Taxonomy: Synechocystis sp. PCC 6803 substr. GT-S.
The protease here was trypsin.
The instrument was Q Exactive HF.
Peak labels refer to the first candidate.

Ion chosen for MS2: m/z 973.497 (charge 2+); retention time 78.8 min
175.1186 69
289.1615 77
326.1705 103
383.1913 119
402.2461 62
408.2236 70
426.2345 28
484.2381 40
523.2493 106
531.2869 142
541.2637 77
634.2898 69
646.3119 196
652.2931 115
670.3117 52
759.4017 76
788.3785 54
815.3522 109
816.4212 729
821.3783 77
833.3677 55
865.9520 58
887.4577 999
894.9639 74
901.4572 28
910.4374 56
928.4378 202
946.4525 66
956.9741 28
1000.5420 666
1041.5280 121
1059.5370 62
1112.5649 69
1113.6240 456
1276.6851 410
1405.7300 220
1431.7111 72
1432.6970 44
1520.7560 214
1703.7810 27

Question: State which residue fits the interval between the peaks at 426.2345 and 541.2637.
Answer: Observed 115.0292, residue mass 115.0269, matched to aspartate (D).

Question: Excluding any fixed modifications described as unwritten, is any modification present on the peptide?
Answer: No reportable modification.

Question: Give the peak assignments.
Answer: y1 +R (175.12) | y2 +N (289.16) | y3 +I (402.25) | y4 +E (531.29) | y5 +D (646.31) | y6 +I (759.40) | y7 +G (816.42) | y8 +A (887.46) | y9 +I (1000.54) | y10 +L (1113.62) | y11 +Y (1276.69) | y12 +E (1405.73) | y13 +D (1520.76) | y15++ +PL (865.95) | b5 (426.23) | b6 +D (541.26) | b8 +EY (833.37) | b9 +L (946.45) | b10 +I (1059.54) | b5-H2O (408.22) | b6-H2O (523.25) | b7-H2O (652.29) | b8-H2O (815.35) | b9-H2O (928.44) | b10-H2O (1041.53) | b11-H2O (1112.56) | PLD internal (326.17) | GPLD internal (383.19)

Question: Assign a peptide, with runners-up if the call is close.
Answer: GTGPLDEYLIAGIDEINR, confident

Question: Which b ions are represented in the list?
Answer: b5, b6, b8, b9 and b10.